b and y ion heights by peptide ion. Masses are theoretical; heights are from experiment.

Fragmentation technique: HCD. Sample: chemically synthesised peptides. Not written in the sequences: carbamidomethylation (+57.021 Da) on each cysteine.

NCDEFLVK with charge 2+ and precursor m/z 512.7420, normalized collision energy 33
147.11 100 y1
246.18 88 y2
275.08 23 b2
359.27 42 y3
390.11 7 b3
455.72 12 y7 2+
506.33 38 y4
519.15 7 b4
635.38 65 y5
666.22 6 b5
750.40 83 y6
910.43 28 y7

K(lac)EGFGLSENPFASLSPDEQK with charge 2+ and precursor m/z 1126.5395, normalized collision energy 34
147.11 7 y1
275.17 16 y2
330.17 23 b2
387.19 34 b3
404.21 10 y3
519.24 5 y4
534.26 6 b4
591.28 7 b5
616.29 100 y5
703.33 58 y6
816.41 16 y7
903.44 45 y8
920.44 6 b8
974.48 22 y9
1034.48 7 b9
1121.55 7 y10
1218.60 64 y11
1332.64 17 y12
1548.72 15 y14
1549.75 14 b14
1718.82 9 y16

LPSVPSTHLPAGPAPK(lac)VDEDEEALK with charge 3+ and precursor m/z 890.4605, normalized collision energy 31
147.11 63 y1
211.14 87 b2
260.20 19 y2
298.18 100 b3
331.23 20 y3
397.24 56 b4
410.22 23 b8 2+
417.20 2 y7 2+
460.28 3 y4
494.30 4 b5
515.29 20 b10 2+
550.81 8 b11 2+
579.32 19 b12 2+
624.30 2 y10 2+
663.36 15 b14 2+
672.83 93 y11 2+
708.35 9 y12 2+
756.88 37 y13 2+
819.44 46 b8
833.39 16 y7
869.43 38 y16 2+
932.52 57 b9
948.42 41 y8
994.50 4 y18 2+
1045.03 2 y19 2+
1047.48 31 y9
1088.54 3 y20 2+
1100.61 11 b11
1137.07 35 y21 2+
1157.63 7 b12
1230.12 13 y23 2+
1247.60 10 y10
1278.65 3 y24 2+
1325.72 23 b14
1344.65 92 y11
1415.69 15 y12
1512.74 5 y13
1737.85 25 y16

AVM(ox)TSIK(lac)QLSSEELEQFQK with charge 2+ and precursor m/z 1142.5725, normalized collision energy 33
147.11 27 y1
171.11 36 b2
275.17 19 y2
318.15 75 b3
419.20 24 b4
422.24 58 y3
506.23 13 b5
550.30 57 y4
619.31 9 b6
679.34 51 y5
792.43 38 y6
819.43 13 b7
921.47 30 y7
947.49 4 b8
1050.51 19 y8
1060.57 8 b9
1137.54 38 y9
1224.57 100 y10
1337.66 61 y11
1465.72 32 y12
1665.83 49 y13
1778.92 10 y14
1865.95 9 y15

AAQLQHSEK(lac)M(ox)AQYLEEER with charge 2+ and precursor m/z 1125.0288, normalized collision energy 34
143.08 14 b2
175.12 32 y1
271.14 100 b3
304.16 23 y2
384.22 34 b4
433.20 27 y3
512.28 20 b5
675.33 28 y5
736.37 17 b7
838.39 24 y6
1037.49 16 y8

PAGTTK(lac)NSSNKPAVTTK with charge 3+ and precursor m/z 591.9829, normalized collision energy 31
147.11 44 y1
169.10 87 b2
226.12 30 b3
248.16 39 y2
308.69 5 y6 2+
327.17 10 b4
349.21 39 y3
372.73 10 y7 2+
415.21 3 b8 2+
428.21 9 b5
429.76 8 y8 2+
448.28 10 y4
473.27 6 y9 2+
516.79 2 y10 2+
519.31 7 y5
616.37 85 y6
628.33 6 b6
663.84 15 b13 2+
673.87 3 y12 2+
713.37 14 b14 2+
724.39 39 y13 2+
742.37 13 b7
744.46 9 y7
763.89 7 b15 2+
774.92 21 y14 2+
803.43 97 y15 2+
829.41 5 b8
838.94 100 y16 2+
858.50 7 y8
945.54 4 y9
1032.57 8 y10
1146.61 1 y11
1447.78 3 y13

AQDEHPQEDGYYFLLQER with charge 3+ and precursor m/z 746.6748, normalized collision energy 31
175.12 45 y1
200.10 19 b2
216.61 1 y3 2+
273.16 2 y4 2+
304.16 14 y2
315.13 2 b3
329.70 1 y5 2+
403.23 1 y6 2+
432.22 43 y3
444.17 2 b4
484.76 1 y7 2+
525.71 2 b9 2+
545.30 100 y4
554.22 15 b10 2+
581.23 19 b5
635.75 8 b11 2+
652.32 1 y10 2+
658.39 99 y5
678.28 4 b6
717.28 1 b12 2+
805.46 92 y6
806.34 4 b7
829.40 4 y13 2+
935.39 4 b8
962.45 1 y15 2+
968.52 60 y7
1019.96 6 y16 2+
1050.41 7 b9
1083.99 1 y17 2+
1107.43 27 b10
1131.58 4 y8
1188.60 7 y9
1270.50 43 b11
1303.63 3 y10
1432.67 1 y11
1433.56 14 b12
1560.73 2 y12
1580.63 4 b13
1657.79 3 y13
1693.71 1 b14

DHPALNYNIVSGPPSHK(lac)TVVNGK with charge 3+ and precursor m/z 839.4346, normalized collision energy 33
147.11 24 y1
204.13 17 y2
253.09 100 b2
318.18 18 y3
350.15 5 b3
417.25 12 y4
421.18 9 b4
463.21 7 b8 2+
477.77 5 y8 2+
519.75 4 b9 2+
534.27 9 b5
617.36 5 y6
618.34 21 y11 2+
648.31 6 b6
690.37 10 y13 2+
739.90 6 y14 2+
796.44 4 y15 2+
811.37 10 b7
817.48 7 y7
925.42 30 b8
954.54 10 y8
1000.99 4 b18 2+
1038.50 13 b9
1132.61 10 y21 2+
1138.62 11 y10
1224.60 4 b11
1235.67 16 y11
1281.62 5 b12
1292.70 17 y12
1379.73 27 y13
1478.80 17 y14

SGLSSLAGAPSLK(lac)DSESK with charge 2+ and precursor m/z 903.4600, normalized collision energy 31
147.11 46 y1
234.14 26 y2
258.14 30 b3
345.18 75 b4
450.22 8 y4
531.77 11 y9 2+
545.29 17 b6
565.25 32 y5
616.33 4 b7
673.35 1 b8
722.37 1 b15 2+
765.36 12 y6
786.89 2 b16 2+
830.41 5 b17 2+
841.44 12 b10
878.45 2 y7
928.47 7 b11
965.48 5 y8
1041.56 3 b12
1062.53 100 y9
1133.57 9 y10
1190.59 72 y11
1261.63 58 y12
1374.71 4 y13
1461.74 4 y14
1548.78 16 y15